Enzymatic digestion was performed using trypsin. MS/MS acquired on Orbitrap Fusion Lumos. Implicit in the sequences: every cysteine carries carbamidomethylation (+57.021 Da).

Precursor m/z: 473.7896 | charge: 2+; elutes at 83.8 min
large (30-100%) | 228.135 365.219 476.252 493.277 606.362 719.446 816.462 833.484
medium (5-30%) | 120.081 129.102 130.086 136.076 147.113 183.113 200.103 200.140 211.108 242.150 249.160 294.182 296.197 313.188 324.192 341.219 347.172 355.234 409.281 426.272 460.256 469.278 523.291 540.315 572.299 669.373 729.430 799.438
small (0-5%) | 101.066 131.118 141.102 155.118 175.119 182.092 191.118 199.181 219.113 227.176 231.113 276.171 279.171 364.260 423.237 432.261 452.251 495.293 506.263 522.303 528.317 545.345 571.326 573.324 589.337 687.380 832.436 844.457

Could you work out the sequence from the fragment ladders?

At charge 2+, a precursor m/z of 473.7896 gives a neutral mass of 945.565 Da.

Beginning at water plus a proton (19.018), read the y ions from the C-terminus:
y1 147.113: +128.095 = K
y2 294.182: +147.069 = F
y3 365.219: +71.037 = A
y4 493.277: +128.058 = Q
y5 606.362: +113.085 = L/I
y6 719.446: +113.084 = L/I
y7 833.484: +114.038 = N
Final y -> MH+: 113.09 = L/I

Take a proton (1.007) as the start and read the b series from the N-terminus:
b2 228.135: +227.128 = maybe A + R, or L/I + N, or Q + V; order not shown
b3 341.219: +113.084 = L/I

The match is INILQAFK (calculated mass 945.565 Da). The steps do not tell L from I, so the letters chosen there are not shown by the ladders.

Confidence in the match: high
Fragment ions:
  833.484 y7
  606.362 y5
  228.135 b2
  719.446 y6
  365.219 y3
  493.277 y4
  476.252 y4-NH3
  816.462 y7-NH3
  294.182 y2
  200.140 a2
  211.108 b2-NH3
  313.188 int LQA
  341.219 b3
  147.113 y1
  355.234 int ILQ
  242.150 int LQ
  129.102 y1-H2O
  426.272 int ILQA
  347.172 int QAF
  120.081 imm F
  469.278 int NILQ
  130.086 y1-NH3
  200.103 int QA
  324.192 b3-NH3
  460.256 int LQAF
  227.176 int IL
  276.171 y2-H2O
  199.181 int IL-CO
  191.118 int AF-CO
  589.337 y5-NH3
  219.113 int AF